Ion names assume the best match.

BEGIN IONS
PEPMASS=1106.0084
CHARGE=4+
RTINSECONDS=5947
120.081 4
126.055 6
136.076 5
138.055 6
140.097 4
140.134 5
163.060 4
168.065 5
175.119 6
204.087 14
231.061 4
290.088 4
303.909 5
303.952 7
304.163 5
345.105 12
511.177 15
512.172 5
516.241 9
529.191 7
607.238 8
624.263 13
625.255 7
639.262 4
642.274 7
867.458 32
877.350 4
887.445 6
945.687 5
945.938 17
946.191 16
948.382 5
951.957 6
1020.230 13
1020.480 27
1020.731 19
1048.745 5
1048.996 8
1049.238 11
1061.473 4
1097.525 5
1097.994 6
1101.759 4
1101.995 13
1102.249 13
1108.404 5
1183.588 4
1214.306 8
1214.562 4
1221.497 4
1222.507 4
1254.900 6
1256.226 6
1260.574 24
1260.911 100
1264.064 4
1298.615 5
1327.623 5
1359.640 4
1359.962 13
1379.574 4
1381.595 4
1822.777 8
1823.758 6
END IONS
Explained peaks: 175.119: y1 +R | 231.061: b2 +DD | 345.105: b3 +N | 529.191: b5 +PS | 642.274: b6 +L | 1260.574: b22(2+) | 511.177: b5-18 | 624.263: b6-18 | 1101.759: p-17(4+) | 120.081: immonium F | 136.076: immonium Y
Peptide: DDNPSLPPFERPEAEAMC(cam)TSFKENPTTFMGHYLHEVAR, 60%

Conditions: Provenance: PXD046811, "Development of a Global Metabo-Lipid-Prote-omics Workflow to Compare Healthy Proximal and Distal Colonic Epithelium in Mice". Organism of origin: Mus musculus. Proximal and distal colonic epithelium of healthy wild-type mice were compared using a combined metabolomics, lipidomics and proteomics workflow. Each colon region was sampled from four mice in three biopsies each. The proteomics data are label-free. The sample: genotype: wild type; health: healthy. Proteolysis was carried out with trypsin. Fragmentation by HCD; spectra measured on Q Exactive HF-X.